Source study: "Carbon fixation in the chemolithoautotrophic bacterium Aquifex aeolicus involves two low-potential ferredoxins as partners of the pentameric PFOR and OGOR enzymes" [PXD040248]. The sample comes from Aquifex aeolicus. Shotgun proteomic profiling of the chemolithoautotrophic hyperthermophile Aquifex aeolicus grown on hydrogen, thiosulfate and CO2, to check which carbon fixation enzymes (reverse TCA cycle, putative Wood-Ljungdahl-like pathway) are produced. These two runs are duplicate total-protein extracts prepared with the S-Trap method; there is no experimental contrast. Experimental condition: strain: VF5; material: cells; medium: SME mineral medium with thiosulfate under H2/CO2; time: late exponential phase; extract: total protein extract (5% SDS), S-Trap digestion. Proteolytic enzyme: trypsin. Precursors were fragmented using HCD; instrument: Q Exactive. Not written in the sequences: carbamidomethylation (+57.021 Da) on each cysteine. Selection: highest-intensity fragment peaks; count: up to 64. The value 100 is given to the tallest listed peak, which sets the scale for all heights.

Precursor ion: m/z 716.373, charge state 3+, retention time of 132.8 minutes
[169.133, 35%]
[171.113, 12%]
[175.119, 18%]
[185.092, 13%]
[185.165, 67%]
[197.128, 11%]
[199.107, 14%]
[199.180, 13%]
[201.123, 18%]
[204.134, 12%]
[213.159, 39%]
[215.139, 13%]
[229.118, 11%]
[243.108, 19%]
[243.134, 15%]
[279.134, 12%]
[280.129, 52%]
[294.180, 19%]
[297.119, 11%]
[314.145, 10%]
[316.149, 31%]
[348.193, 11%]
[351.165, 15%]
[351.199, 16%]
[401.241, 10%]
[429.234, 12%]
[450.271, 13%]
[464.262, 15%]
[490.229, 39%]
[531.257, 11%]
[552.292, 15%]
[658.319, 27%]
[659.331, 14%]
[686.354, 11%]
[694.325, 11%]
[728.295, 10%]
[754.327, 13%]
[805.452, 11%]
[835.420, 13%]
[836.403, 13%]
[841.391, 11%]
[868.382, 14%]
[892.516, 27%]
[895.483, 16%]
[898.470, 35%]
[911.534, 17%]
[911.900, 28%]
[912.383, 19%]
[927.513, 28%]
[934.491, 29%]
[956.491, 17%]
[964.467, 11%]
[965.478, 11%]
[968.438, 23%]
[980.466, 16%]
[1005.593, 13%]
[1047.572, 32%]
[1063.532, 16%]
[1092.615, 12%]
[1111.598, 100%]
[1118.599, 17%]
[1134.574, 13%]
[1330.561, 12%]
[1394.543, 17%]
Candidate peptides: {"[-17.0265]-QAPAPTYQPVPSPQILEEAK": "60%", "something unlisted": "40%"}
Labelled peaks:
[169.133, 35%] "unassigned"
[171.113, 12%] "unassigned"
[175.119, 18%] "unassigned"
[185.092, 13%] "unassigned"
[185.165, 67%] "unassigned"
[197.128, 11%] "unassigned"
[199.107, 14%] "unassigned"
[199.180, 13%] "unassigned"
[201.123, 18%] "y2-NH3"
[204.134, 12%] "unassigned"
[213.159, 39%] "unassigned"
[215.139, 13%] "unassigned"
[229.118, 11%] "unassigned"
[243.108, 19%] "unassigned"
[243.134, 15%] "unassigned"
[279.134, 12%] "unassigned"
[280.129, 52%] "b3"
[294.180, 19%] "PVP internal"
[297.119, 11%] "unassigned"
[314.145, 10%] "unassigned"
[316.149, 31%] "unassigned"
[348.193, 11%] "unassigned"
[351.165, 15%] "b4"
[351.199, 16%] "unassigned"
[401.241, 10%] "unassigned"
[429.234, 12%] "unassigned"
[450.271, 13%] "unassigned"
[464.262, 15%] "y8++"
[490.229, 39%] "PTYQ internal"
[531.257, 11%] "b6-H2O"
[552.292, 15%] "unassigned"
[658.319, 27%] "PAPTYQ internal"
[659.331, 14%] "unassigned"
[686.354, 11%] "PTYQPV internal"
[694.325, 11%] "b7-H2O"
[728.295, 10%] "unassigned"
[754.327, 13%] "unassigned"
[805.452, 11%] "unassigned"
[835.420, 13%] "unassigned"
[836.403, 13%] "unassigned"
[841.391, 11%] "unassigned"
[868.382, 14%] "unassigned"
[892.516, 27%] "unassigned"
[895.483, 16%] "unassigned"
[898.470, 35%] "unassigned"
[911.534, 17%] "unassigned"
[911.900, 28%] "unassigned"
[912.383, 19%] "unassigned"
[927.513, 28%] "y8"
[934.491, 29%] "y17++"
[956.491, 17%] "unassigned"
[964.467, 11%] "unassigned"
[965.478, 11%] "unassigned"
[968.438, 23%] "unassigned"
[980.466, 16%] "unassigned"
[1005.593, 13%] "unassigned"
[1047.572, 32%] "unassigned"
[1063.532, 16%] "unassigned"
[1092.615, 12%] "unassigned"
[1111.598, 100%] "y10"
[1118.599, 17%] "unassigned"
[1134.574, 13%] "unassigned"
[1330.561, 12%] "unassigned"
[1394.543, 17%] "unassigned"